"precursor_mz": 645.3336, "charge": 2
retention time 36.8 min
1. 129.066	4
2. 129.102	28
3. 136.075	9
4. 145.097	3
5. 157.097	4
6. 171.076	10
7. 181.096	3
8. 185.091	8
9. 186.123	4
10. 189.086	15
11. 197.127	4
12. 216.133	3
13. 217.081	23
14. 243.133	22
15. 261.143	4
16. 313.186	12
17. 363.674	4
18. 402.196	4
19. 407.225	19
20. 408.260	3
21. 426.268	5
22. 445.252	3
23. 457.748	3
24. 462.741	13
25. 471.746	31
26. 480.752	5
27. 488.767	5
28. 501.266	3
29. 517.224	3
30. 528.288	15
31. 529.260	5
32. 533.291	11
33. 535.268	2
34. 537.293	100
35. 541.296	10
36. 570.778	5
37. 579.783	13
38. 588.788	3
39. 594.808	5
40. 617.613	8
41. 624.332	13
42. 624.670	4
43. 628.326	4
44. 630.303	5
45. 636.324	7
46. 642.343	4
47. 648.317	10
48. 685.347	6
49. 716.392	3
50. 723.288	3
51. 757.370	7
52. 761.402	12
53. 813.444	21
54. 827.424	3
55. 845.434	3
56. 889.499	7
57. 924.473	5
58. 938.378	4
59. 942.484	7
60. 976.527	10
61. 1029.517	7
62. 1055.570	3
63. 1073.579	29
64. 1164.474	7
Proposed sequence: TDPSKLDSGKEL
Confidence in the match: 0.99
Mods: none
Elemental formula: C54H92N14O22
Theoretical neutral mass: 1288.6511 Da
Error: +1.2 ppm
Explained intensity: 64%
Bonds covered: 9 of 11
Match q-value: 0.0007
Order not fixed by the main ion series: S8-K10
Ions assigned:
  157.097 internal-PS-28
  185.091 internal-PS
  186.123 internal-GK
  189.086 a2
  216.133 internal-SK
  217.081 b2
  243.133 y2-18
  261.143 y2
  313.186 internal-PSK
  402.196 internal-SGKE
  426.268 internal-PSKL
  445.252 y8^2+
  488.767 y9^2+
  501.266 a5
  528.288 y10-18^2+
  529.260 b5
  533.291 y5
  537.293 y10^2+
  541.296 internal-PSKLD
  570.778 b11-18^2+
  579.783 b11^2+
  594.808 y11^2+
  624.332 b6-18
  628.326 internal-PSKLDS
  630.303 y6-18
  636.324 precursor-18^2+
  642.343 b6
  648.317 y6
  757.370 b7
  761.402 y7
  889.499 y8
  976.527 y9
  1029.517 b10
  1055.570 y10-18
  1073.579 y10

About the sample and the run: Taxonomy: Homo sapiens. Sample details: material: tumor tissue; clinical group: clear cell renal cell carcinoma; extract: HLA class II peptides (Tü39 and L243 immunoprecipitation). Proteolytic digestion was not part of the sample preparation. Instrument used: LTQ Orbitrap. Fragmentation used: HCD.